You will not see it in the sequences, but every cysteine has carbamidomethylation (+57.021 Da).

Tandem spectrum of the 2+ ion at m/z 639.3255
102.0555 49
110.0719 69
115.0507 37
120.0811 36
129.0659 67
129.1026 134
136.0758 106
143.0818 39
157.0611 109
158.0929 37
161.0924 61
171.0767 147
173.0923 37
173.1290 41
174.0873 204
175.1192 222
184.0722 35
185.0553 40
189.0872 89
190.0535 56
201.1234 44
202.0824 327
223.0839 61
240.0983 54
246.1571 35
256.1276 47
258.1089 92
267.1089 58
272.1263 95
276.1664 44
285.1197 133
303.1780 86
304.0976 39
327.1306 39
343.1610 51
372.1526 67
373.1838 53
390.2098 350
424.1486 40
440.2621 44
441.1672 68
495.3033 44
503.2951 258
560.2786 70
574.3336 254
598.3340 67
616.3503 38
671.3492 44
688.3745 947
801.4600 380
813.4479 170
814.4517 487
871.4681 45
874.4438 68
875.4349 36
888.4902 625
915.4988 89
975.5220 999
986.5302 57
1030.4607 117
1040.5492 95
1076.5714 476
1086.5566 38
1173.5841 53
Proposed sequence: NSTSSINAISGAR, very high, 99%
Modifications: none; Error: -0.5 ppm; Matched intensity: 68%; Cleavages seen: 11 of 12; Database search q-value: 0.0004; Species: Trypanosoma brucei; Stretches of unproven order: N1-S2
What each peak is:
* 975.5220 = y10
* 688.3745 = y7
* 888.4902 = y9
* 1076.5714 = y11
* 801.4600 = y8
* 390.2098 = y4
* 202.0824 = b2
* 503.2951 = y5
* 574.3336 = y6
* 175.1192 = y1
* 174.0873 = a2
* 171.0767 = internal-ST-H2O
* 285.1197 = b3-H2O
* 189.0872 = internal-ST
* 303.1780 = y3
* 129.0659 = internal-GA
* 372.1526 = b4-H2O
* 161.0924 = internal-ST-CO
* 373.1838 = y4-NH3
* 871.4681 = y9-NH3
* 201.1234 = internal-SI
* 671.3492 = y7-NH3
* 173.1290 = internal-SI-CO
* 185.0553 = b2-NH3
* 158.0929 = y1-NH3
* 184.0722 = b2-H2O
* 246.1571 = y2

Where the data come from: Source organism: Trypanosoma brucei. The sample: material: cells; time: bloodstream form. Enzyme used for proteolysis: trypsin. The mass spectrometer used for acquisition was Q Exactive. Processing: isotope clusters collapsed and converted to charge 1; other peaks left as measured.